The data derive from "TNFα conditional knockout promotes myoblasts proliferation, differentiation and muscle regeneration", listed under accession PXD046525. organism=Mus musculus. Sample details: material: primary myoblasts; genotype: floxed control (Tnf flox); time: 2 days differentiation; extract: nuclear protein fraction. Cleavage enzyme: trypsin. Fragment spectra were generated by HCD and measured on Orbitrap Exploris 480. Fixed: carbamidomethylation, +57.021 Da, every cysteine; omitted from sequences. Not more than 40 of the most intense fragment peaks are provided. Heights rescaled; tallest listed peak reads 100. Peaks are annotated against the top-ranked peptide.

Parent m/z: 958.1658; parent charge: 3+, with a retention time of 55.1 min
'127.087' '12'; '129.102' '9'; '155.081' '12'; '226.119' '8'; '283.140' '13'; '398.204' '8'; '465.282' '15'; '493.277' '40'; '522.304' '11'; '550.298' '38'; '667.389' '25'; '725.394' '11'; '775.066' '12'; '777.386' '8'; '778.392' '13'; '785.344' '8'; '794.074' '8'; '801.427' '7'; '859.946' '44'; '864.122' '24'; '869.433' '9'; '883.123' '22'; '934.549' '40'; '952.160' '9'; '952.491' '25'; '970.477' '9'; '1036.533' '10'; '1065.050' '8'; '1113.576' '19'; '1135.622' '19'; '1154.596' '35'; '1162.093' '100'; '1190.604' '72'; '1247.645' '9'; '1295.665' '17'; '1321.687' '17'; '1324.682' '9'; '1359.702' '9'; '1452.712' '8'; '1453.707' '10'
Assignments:
127.087	a2
155.081	b2
226.119	b3
283.140	b4
398.204	PGDK internal
465.282	a6
493.277	b6
522.304	a7
550.298	b7
667.389	y7
725.394	y16++
801.427	b10
859.946	y19++
869.433	b20++
883.123	y30+++
934.549	y10
952.160	parent-H2O+++
952.491	y21++
1036.533	y23++
1065.050	y24++
1113.576	y25++
1135.622	y13
1154.596	b14
1162.093	y26++
1190.604	y27++
1247.645	y14-NH3
1295.665	y29++
1321.687	y15
1359.702	y31++
Possible sequences:
1. GPAGPIGPPGPAGQPGDKGEGGSPGLPGIAGPR	90%
PTMs: none | Mass error: +4.5 ppm | Share of listed intensity explained: 85% | Backbone bonds with an ion: 15 of 32 | Taxon: Mus musculus | Measured neutral mass: 2871.476 Da